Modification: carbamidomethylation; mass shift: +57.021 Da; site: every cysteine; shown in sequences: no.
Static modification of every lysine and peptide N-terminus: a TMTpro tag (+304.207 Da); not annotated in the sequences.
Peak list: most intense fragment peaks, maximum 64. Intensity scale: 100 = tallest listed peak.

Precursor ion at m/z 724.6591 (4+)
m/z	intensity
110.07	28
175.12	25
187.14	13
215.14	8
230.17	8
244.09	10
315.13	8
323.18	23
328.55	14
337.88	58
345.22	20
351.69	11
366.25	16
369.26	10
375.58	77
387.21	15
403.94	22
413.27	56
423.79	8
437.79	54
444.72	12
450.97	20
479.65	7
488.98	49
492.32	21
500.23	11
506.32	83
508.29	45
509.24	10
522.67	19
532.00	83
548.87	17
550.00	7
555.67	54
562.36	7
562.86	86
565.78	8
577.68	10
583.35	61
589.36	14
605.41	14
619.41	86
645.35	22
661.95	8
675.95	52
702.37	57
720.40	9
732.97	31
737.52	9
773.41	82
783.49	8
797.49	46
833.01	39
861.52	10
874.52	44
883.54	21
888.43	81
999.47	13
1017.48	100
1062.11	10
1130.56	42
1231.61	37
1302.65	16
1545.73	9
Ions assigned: 175.12 (y1 +R), 345.22 (y3 +AV), 508.29 (y4 +Y), 645.35 (y5 +H), 323.18 (y5^2), 702.37 (y6 +G), 351.69 (y6^2), 773.41 (y7 +A), 387.21 (y7^2), 888.43 (y8 +D), 444.72 (y8^2), 1017.48 (y9 +E), 509.24 (y9^2), 1130.56 (y10 +L), 565.78 (y10^2), 1231.61 (y11 +T), 1302.65 (y12 +A), 1545.73 (y14 +NE), 737.52 (b1 +K), 369.26 (b1^2), 437.79 (b2^2 +H), 506.32 (b3^2 +H), 337.88 (b3^3), 562.86 (b4^2 +L), 375.58 (b4^3), 619.41 (b5^2 +I), 413.27 (b5^3), 675.95 (b6^2 +I), 450.97 (b6^3), 732.97 (b7^2 +N), 488.98 (b7^3), 797.49 (b8^2 +E), 532.00 (b8^3), 833.01 (b9^2 +A), 555.67 (b9^3), 883.54 (b10^2 +T), 589.36 (b10^3), 1062.11 (b13^2 +LED), 999.47 (y9-H2O), 500.23 (y9-H2O^2), 874.52 (b10-H2O^2), 720.40 (precursor-NH3^4), 187.14 (internal TL-CO), 215.14 (internal TL), 244.09 (internal NE), 315.13 (internal NEA), 110.07 (imm. H)
Candidate: KHHLIINEATLEDAGHYAVR, very high
Chemical formula: C117[13C]14H209N33[15N]4O36
Theoretical neutral mass: 2894.6012 Da
Error: +2.1 ppm
Explained intensity: 87%
Bonds covered: 18 of 19
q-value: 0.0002
Protein's organism: Mus musculus
Neutral mass: 2894.607 Da
Order not shown by the fragments: A18-V19

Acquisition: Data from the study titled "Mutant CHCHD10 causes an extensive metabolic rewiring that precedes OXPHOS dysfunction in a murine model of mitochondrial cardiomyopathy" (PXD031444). Organism: Mus musculus. Digestion protease: trypsin. Spectra were recorded on Orbitrap Fusion Lumos using HCD fragmentation.